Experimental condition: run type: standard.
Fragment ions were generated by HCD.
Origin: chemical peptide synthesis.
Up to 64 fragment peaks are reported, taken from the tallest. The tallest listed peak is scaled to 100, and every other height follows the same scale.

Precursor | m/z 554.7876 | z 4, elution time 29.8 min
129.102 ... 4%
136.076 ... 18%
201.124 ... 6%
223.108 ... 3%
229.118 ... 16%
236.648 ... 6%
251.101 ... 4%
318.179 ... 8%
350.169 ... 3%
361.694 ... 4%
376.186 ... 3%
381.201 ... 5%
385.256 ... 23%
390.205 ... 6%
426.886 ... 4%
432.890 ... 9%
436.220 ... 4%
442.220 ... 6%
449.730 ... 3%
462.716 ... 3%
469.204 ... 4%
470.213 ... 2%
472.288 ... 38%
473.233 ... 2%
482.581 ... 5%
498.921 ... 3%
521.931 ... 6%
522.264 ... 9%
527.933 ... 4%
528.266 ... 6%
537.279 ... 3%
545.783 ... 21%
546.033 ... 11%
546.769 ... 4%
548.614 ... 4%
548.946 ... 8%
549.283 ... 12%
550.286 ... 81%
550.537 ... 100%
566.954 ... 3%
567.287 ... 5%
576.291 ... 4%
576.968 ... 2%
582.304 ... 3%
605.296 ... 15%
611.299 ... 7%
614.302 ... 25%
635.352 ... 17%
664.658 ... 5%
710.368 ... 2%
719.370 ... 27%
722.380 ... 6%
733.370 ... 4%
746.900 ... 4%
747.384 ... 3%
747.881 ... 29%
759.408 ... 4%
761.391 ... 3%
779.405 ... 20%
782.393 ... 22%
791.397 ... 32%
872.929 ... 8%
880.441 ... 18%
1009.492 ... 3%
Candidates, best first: {"KAGSEPETSRPSPLGSYSPIR": 0.99}
PTMs: none; Molecular formula: C95H154N28O33; Theoretical neutral mass: 2215.1233 Da; Cleavages seen: 10 of 20; Precursor neutral mass: 2215.121 Da; Order not fixed by the main ion series: K1-E5, P6-E7, T8-R10, P11-S12, P19-R21
Peak identities: imm. Y 136.076, internal-SY-CO 223.108, y4^2 236.648, internal-SY 251.101, y5^2 318.179, b7^2 350.169, y6^2 361.694, y7-H2O^2 381.201, y3 385.256, y7^2 390.205, b13^3 442.220, y4 472.288, b5 473.233, b15^3 498.921, b10^2 522.264, b16^3 527.933, b16^3 M+1 528.266, p-H2O^4 550.286, p-NH3^4 550.537, b12-H2O^2 605.296, b18^3 611.299, b12^2 614.302, y5 635.352, b14-H2O^2 710.368, b14^2 719.370, y6 722.380, b15^2 747.881, y14^2 759.408, y7-H2O 761.391, y7 779.405, b16-H2O^2 782.393, b16^2 791.397, b17^2 872.929